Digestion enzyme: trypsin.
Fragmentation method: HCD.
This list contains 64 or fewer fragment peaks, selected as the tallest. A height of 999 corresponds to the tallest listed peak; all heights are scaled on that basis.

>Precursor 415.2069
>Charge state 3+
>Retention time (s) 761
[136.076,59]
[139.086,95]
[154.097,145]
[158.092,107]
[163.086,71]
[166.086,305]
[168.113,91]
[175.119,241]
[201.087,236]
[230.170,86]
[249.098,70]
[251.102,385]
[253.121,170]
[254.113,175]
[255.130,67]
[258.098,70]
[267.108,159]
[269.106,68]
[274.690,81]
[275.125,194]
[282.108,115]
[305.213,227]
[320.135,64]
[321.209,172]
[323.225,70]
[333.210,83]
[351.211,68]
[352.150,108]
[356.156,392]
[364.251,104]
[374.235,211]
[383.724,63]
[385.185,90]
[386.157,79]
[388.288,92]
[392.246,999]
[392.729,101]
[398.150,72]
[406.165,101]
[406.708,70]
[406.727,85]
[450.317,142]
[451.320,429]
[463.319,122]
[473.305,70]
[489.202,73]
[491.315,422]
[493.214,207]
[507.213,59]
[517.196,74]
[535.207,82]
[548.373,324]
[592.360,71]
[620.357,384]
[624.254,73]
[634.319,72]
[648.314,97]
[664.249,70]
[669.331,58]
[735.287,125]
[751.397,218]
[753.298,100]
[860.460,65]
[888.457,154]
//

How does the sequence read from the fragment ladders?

The neutral mass calculated from the precursor m/z 415.2069 and charge 3+ is 1242.599 Da.

y series, read from the C-terminus, beginning at water plus a proton (19.018):
y ion 356.156: +337.138 = a gap, not read here
y ion 493.214: +137.058 = H
y ion 624.254: +131.040 = M
y ion 753.298: +129.044 = E
Interval from the last y ion to the full peptide (MH+): 490.31 = a gap, perhaps S + V, after taking off the terminal +304.21

Take a proton (1.007) as the start and read the b series from the N-terminus:
b1 392.246: +391.239 = S with the terminal +304.21
b2 491.315: +99.069 = V
b3 620.357: +129.042 = E
b4 751.397: +131.040 = M
b5 888.457: +137.060 = H
MH+ - H2O - last b ion: 337.14 = a gap, not read here

Putting the steps together: [TMTpro]-SVEMH[337.138]. This is not a full sequence.

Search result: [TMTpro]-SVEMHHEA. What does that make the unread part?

HEA accounts for the 337.138 gap (calc. 337.139).
Total: 1242.599 Da calculated, 1242.599 Da from the precursor.

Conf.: very strong, 99%
Fragment assignments:
- 356.156: y3
- 493.214: y4
- 624.254: y5
- 753.298: y6
- 392.246: b1
- 491.315: b2
- 620.357: b3
- 751.397: b4
- 888.457: b5
- 201.087: y2-H2O
- 735.287: y6-H2O
- 473.305: b2-H2O
- 364.251: a1
- 463.319: a2
- 592.360: a3
- 860.460: a5
- 398.150: int(EMH)
- 406.165: int(MHH)
- 535.207: int(EMHH)
- 305.213: whole tag